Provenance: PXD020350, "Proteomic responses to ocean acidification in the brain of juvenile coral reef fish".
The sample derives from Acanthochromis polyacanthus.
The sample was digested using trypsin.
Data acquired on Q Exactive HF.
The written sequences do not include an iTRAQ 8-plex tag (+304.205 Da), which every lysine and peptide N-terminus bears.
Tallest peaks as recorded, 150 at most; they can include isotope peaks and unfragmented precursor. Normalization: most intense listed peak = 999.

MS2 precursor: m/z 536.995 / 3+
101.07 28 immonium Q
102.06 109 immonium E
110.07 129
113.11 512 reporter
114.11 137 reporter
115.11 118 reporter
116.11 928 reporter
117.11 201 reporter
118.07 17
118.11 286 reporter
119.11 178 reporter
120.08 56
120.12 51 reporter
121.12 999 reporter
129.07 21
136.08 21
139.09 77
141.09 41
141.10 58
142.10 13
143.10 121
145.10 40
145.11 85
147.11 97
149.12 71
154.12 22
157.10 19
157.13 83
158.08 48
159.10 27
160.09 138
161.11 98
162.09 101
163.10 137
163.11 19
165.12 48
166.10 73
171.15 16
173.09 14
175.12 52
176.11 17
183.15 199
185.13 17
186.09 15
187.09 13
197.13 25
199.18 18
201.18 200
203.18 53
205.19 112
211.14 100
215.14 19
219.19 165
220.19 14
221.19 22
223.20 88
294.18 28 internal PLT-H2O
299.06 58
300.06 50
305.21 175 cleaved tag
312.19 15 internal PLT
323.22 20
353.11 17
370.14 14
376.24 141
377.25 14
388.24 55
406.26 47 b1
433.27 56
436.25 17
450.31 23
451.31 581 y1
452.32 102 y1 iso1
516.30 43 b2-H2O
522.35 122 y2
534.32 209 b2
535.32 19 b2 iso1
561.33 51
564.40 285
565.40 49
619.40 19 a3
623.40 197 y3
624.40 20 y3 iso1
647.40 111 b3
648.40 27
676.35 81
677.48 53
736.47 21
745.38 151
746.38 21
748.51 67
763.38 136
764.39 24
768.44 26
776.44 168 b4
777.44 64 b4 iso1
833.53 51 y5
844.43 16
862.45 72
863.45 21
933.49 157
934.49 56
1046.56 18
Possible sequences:
1. TQLEPLTAK | 0.99
Backbone bonds with an ion: 7 of 8
Source protein: Type-4 ice-structuring protein LS-12-like (A0A3Q1GK09)
Residues: 62-70
Organism: Acanthochromis polyacanthus
Observed mass: 1607.963 Da
Another precursor seems to contribute: AGQDSVAILK, 3+, precursor 537.33. Ions: b2 433.27, b3 561.33, y2 564.40, b4 676.35, y3 677.48, y4 748.51, b5 763.38, b6 862.45, b7 933.49